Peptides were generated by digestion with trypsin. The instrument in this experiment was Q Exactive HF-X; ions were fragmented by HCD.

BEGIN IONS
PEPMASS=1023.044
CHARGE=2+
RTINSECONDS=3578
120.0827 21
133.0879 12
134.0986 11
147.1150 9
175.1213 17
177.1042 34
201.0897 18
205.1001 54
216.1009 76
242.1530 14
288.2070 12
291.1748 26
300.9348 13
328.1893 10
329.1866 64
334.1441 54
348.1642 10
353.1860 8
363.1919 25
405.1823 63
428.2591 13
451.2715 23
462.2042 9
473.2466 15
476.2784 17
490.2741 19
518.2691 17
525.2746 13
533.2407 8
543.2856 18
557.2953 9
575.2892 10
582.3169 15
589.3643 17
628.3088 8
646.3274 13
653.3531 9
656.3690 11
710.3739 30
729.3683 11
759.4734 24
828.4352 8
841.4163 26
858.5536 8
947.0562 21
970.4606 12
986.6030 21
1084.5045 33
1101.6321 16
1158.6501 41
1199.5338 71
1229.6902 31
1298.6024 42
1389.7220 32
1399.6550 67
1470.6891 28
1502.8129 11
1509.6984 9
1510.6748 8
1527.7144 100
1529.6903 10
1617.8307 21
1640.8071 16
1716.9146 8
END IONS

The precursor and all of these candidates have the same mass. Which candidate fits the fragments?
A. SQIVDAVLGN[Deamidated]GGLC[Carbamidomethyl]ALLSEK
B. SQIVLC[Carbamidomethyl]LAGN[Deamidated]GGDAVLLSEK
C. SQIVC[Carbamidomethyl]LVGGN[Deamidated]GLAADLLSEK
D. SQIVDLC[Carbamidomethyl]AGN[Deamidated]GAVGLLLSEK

Candidate D: SQIVDLC[Carbamidomethyl]AGN[Deamidated]GAVGLLLSEK.

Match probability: 0.99
Ion assignments: y1 at 147.1150; y3 at 363.1919; y4 at 476.2784; y5 at 589.3643; y7 at 759.4734; y10 at 986.6030; y11 at 1101.6321; y12 at 1158.6501; y13 at 1229.6902; y14 at 1389.7220; y15 at 1502.8129; y16 at 1617.8307; y17 at 1716.9146; b2 at 216.1009; b3 at 329.1866; b4 at 428.2591; b5 at 543.2856; b6 at 656.3690; b5-H2O at 525.2746; int(IVD) at 328.1893